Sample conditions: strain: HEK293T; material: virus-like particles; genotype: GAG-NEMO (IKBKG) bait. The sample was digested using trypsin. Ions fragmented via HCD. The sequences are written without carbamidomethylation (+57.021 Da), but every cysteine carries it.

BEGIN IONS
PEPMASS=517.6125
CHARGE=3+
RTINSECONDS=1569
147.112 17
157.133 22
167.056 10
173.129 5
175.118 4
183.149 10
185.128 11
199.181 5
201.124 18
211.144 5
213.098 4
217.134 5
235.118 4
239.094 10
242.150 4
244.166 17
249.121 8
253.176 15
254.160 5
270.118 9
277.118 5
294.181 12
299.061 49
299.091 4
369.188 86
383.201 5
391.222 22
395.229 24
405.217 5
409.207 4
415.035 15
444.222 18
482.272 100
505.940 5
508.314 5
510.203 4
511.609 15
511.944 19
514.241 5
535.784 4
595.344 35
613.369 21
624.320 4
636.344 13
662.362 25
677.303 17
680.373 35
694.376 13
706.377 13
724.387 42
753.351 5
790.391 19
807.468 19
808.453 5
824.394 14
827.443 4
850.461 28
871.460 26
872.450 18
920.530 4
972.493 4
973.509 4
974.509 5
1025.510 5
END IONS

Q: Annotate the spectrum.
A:
ion	m/z
y1 +K	147.112
y2 +F	294.181
y3 +T	395.229
y4 +L	508.314
y5 +S	595.344
y6 +E	724.387
y7 +F	871.460
y8 +T	972.493
b2 +RP	254.160
b3 +D	369.188
b4 +I	482.272
b6 +PT	680.373
b7 +F	827.443
y6-H2O	706.377
b6-H2O	662.362
b7-H2O²⁺	405.217
b9-H2O	1025.510
precursor-H2O³⁺	511.609
internal-SL-CO	173.129
internal-IP-CO	183.149
internal-SL	201.124
internal-IP	211.144
internal-TF	249.121
internal-FE	277.118
precursor-H2O³⁺ isotope	511.944

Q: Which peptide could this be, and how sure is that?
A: RPDIPTFESLTFK
Probability: 0.99
Could also be: none found

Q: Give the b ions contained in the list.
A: b2, b3, b4, b6 and b7.